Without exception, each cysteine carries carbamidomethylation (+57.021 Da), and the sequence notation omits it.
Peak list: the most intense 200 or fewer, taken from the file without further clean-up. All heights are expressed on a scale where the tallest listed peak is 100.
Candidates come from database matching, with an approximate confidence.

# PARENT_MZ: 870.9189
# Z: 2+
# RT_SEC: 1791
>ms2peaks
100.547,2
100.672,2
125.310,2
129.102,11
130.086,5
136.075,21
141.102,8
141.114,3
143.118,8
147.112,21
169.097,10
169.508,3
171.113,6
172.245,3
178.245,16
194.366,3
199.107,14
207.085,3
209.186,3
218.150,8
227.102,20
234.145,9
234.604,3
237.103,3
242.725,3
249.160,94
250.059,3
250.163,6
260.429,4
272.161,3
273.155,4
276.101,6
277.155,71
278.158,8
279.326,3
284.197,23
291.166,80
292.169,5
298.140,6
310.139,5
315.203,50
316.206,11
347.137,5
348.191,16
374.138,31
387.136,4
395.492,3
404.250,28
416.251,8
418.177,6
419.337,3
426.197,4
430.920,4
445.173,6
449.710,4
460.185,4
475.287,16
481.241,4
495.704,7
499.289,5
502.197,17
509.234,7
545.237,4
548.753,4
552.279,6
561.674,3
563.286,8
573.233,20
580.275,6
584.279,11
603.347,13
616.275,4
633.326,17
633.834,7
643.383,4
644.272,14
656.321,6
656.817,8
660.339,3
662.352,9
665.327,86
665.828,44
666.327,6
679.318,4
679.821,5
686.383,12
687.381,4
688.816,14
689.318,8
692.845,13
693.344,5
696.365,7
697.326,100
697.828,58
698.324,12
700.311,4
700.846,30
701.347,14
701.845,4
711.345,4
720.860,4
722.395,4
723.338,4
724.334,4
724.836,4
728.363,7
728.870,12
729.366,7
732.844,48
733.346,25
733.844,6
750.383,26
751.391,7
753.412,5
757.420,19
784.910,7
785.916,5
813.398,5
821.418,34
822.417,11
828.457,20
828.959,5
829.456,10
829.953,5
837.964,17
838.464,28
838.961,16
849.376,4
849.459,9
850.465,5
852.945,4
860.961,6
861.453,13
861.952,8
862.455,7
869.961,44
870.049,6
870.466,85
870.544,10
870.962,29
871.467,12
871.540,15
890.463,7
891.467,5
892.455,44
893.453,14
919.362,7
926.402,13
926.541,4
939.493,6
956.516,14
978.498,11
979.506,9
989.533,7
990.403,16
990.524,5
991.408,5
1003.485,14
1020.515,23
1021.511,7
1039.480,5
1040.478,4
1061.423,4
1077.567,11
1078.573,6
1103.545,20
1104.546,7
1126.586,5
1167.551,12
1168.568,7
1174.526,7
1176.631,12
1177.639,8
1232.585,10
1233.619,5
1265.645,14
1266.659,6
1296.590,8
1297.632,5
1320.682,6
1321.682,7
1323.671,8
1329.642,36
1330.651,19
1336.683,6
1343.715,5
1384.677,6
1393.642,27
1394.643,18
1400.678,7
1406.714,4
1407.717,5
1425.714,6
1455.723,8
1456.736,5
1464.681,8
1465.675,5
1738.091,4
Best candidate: YIAPEM[Oxidation]QAAM[Oxidation]QAIGSK, 99%
Modifications: oxidation on M6 and oxidation on M10 | Molecular formula: C74H121N19O25S2 | Matched intensity: 59% | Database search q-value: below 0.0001 | Observed mass: 1739.823 Da
Peak labels: y1+ = 147.112, y2+ = 234.145, y3+ = 291.166, y4+ = 404.250, y5+ = 475.287, y6+ = 603.347, y7+ = 750.383, y8+ = 821.418, y9+ = 892.455, y10+ = 1020.515, y11+ = 1167.551, y11++ = 584.279, y12+ = 1296.590, y13+ = 1393.642, y13++ = 697.326, y14+ = 1464.681, y14++ = 732.844, b2+ = 277.155, b3+ = 348.191, b7+ = 849.376, y1-H2O+ = 129.102, y1-NH3+ = 130.086, y3-H2O+ = 273.155, y7-CH4SO+ = 686.383, y8-CH4SO+ = 757.420, y9-CH4SO+ = 828.457, y10-CH4SO+ = 956.516, y10-NH3+ = 1003.485, y11-CH4SO+ = 1103.545, y11-CH4SO++ = 552.279, y13-CH4SO+ = 1329.642, y13-CH4SO++ = 665.327, y13-NH3++ = 688.816, y14-CH4SO+ = 1400.678, y14-CH4SO++ = 700.846, a2+ = 249.160, internal AP-CO = 141.102, internal AP = 169.097, internal PE-CO = 199.107, internal PE = 227.102, internal M[Oxidation]Q = 276.101, internal APE = 298.140, internal M[Oxidation]QA = 347.137, internal PEM[Oxidation] = 374.138, internal M[Oxidation]QAA = 418.177, internal APEM[Oxidation] = 445.173, internal PEM[Oxidation]Q = 502.197, internal PEM[Oxidation]QA = 573.233, internal PEM[Oxidation]QAA = 644.272, imm. Y = 136.075, a2+ M+1 = 250.163, b2+ M+1 = 278.158, y3+ M+1 = 292.169, y13-CH4SO++ M+1 = 665.828, y13-CH4SO++ M+2 = 666.327, y7-CH4SO+ M+1 = 687.381, y13-NH3++ M+1 = 689.318, y13++ M+1 = 697.828, y13++ M+2 = 698.324, y14-CH4SO++ M+1 = 701.347, y14-CH4SO++ M+2 = 701.845, y14++ M+1 = 733.346, y14++ M+2 = 733.844, y7+ M+1 = 751.391, y8+ M+1 = 822.417, y9-CH4SO+ M+1 = 829.456, y9+ M+1 = 893.453, y10+ M+1 = 1021.511, y11-CH4SO+ M+1 = 1104.546, y13-CH4SO+ M+1 = 1330.651, y13+ M+1 = 1394.643, y14+ M+1 = 1465.675
Further peaks fit a co-eluting peptide: GLLASGNHVEVVM[Oxidation]TPAK [z=2] - b2+ = 171.113, y2+ = 218.150, b3+ = 284.197, y3+ = 315.203, y4+ = 416.251, b6+ = 499.289, y5+ = 563.286, y6+ = 662.352, b9+ = 849.459, y8+ = 890.463, b10+ = 978.498, y9+ = 989.533, b11+ = 1077.567, y10+ = 1126.586, b12+ = 1176.631, b13+ = 1323.671, y14+ = 1455.723

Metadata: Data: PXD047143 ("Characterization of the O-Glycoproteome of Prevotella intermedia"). The sample comes from Prevotella intermedia ATCC 25611 = DSM 20706. The sample was digested using trypsin. Instrument used: Orbitrap Fusion Lumos.